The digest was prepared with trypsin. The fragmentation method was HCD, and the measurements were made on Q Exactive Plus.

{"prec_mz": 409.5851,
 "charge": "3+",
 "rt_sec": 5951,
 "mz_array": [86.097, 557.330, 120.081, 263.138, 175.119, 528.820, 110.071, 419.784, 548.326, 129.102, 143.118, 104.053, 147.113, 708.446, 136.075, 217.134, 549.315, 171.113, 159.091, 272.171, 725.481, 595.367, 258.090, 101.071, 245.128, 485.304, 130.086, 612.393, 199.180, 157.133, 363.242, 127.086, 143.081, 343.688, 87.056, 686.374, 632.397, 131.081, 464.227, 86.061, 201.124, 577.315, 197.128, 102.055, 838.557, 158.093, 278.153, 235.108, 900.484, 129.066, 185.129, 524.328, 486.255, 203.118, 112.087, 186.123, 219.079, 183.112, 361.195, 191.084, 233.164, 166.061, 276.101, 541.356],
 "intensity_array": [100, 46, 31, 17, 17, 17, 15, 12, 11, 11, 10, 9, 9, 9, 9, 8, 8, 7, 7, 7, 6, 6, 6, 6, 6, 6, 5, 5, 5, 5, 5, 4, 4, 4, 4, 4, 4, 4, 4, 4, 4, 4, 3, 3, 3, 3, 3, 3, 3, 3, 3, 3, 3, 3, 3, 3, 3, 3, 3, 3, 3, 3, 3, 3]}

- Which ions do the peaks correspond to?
  175.119 (y1), 272.171 (y2), 541.356 (y4), 612.393 (y5), 725.481 (y6), 363.242 (y6++), 838.557 (y7), 419.784 (y7++), 485.304 (y8++), 528.820 (y9++), 557.330 (y10++), 171.113 (b2), 158.093 (y1-NH3), 524.328 (y4-NH3), 595.367 (y5-NH3), 708.446 (y6-NH3), 548.326 (y10-H2O++), 143.118 (a2), 157.133 (int. LA-CO), 185.129 (int. LA), 191.084 (int. SM-CO), 219.079 (int. SM), 258.090 (int. GSM-H2O), 276.101 (int. GSM), 86.097 (imm. L/I), 104.053 (imm. M), 112.087 (imm. R-NH3)

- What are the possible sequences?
  LGSMILALRPR
Reliability: almost certain

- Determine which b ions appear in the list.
  b2.

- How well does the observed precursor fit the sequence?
  The expected m/z is 409.5849, making the error +0.5 ppm.

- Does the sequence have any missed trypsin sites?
  No missed sites.